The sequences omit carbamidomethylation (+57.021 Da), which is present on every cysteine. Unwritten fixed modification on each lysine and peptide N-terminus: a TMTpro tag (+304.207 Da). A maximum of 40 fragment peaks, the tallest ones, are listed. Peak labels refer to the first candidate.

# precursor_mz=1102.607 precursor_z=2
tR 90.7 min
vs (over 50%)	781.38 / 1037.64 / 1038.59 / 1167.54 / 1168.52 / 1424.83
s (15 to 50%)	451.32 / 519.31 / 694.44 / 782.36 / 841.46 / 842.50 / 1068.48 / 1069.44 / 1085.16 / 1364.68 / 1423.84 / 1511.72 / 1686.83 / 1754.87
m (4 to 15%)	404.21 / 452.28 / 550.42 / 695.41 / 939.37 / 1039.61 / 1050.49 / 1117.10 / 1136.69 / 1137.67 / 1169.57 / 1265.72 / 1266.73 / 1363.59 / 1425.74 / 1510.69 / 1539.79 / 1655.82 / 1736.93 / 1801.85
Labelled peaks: 451.32 = y1 +K | 550.42 = y2 +V | 694.44 = y4 +GS | 841.46 = y5 +F | 1037.64 = y7 +PV | 1136.69 = y8 +V | 1265.72 = y9 +E | 1423.84 = y11 +GT | 404.21 = b1 +V | 519.31 = b2 +D | 781.38 = b4 +FD | 939.37 = b6 +GT | 1068.48 = b7 +E | 1167.54 = b8 +V | 1363.59 = b10 +PV | 1510.69 = b11 +F | 1050.49 = b7-H2O | 1539.79 = a12 | 452.28 = y1 M+1 | 695.41 = y4 M+1 | 782.36 = b4 M+1 | 842.50 = y5 M+1
Leading candidate: VDFDGTEVPVFGSVK
Estimated confidence: 99%
Modifications: only the fixed ones
Chemical formula: C89[13C]14H160N18[15N]4O30
Bonds covered: 10 of 14
Source protein: Succinate--CoA ligase [ADP-forming] subunit alpha (sucD, A0A291QEC2)
Protein's organism: Streptomyces formicae

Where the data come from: Source species: Streptomyces formicae. The proteins were cleaved with trypsin. MS2 spectra: CID, acquired on Orbitrap Eclipse. MS2 resolution: low (0.5 m/z tolerance).